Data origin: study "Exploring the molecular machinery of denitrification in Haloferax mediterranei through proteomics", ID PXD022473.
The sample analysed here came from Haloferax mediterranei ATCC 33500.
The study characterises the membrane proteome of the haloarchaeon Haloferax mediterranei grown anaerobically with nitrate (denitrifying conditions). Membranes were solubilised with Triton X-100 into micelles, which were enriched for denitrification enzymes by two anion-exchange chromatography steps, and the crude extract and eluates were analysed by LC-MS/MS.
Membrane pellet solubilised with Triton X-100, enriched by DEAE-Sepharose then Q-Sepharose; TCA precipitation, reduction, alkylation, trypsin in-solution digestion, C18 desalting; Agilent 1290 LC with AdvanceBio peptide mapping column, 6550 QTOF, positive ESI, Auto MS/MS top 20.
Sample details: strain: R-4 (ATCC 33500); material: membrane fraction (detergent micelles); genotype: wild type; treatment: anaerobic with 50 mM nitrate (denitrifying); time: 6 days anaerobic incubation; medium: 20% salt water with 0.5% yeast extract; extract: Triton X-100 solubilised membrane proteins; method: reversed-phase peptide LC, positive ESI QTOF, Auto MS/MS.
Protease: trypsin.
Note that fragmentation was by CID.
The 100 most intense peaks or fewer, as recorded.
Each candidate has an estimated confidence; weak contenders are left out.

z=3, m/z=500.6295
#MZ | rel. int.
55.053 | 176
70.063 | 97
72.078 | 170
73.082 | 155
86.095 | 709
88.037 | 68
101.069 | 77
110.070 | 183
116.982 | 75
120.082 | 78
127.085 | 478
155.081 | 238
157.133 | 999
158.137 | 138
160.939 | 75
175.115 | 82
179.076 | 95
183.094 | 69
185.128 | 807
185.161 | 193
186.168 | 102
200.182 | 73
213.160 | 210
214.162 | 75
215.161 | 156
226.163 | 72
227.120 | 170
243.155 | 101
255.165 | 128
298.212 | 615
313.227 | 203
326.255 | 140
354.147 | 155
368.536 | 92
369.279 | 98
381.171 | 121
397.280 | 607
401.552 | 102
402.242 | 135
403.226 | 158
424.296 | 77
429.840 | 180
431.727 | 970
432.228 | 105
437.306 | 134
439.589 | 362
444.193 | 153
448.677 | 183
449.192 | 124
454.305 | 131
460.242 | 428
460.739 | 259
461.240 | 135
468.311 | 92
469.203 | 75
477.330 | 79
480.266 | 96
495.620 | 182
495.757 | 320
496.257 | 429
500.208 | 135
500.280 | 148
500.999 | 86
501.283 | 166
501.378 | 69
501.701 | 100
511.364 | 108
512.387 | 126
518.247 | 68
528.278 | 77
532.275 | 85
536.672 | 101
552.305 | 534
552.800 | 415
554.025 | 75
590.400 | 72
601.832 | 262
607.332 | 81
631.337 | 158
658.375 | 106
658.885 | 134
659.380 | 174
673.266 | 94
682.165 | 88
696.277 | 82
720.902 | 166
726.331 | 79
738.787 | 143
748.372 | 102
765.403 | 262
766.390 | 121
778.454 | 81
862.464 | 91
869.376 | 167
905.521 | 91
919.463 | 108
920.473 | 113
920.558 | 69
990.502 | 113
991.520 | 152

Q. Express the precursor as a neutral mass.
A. It comes to 1498.867 Da, via (m/z − 1.00728) × 3.

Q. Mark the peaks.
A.
175.115 y1
402.242 y3
765.403 y6
862.464 y7
431.727 y7 2+
919.463 y8
460.242 y8 2+
990.502 y9
495.757 y9 2+
552.305 y10 2+
601.832 y11 2+
658.375 y12 2+
185.128 b2
298.212 b3
397.280 b4
748.372 y6-NH3
157.133 a2
127.085 int(GP-CO)
155.081 int(GP)
213.160 int(LV)
70.063 imm P
72.078 imm V
86.095 imm L/I
110.070 imm H
158.137 a2 13C
214.162 int(LV) 13C
432.228 y7 2+ 13C
460.739 y8 2+ 13C
461.240 y8 2+ 13C2
920.473 y8 13C

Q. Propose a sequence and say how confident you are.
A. ALLVLAGPPEHLNR - 99%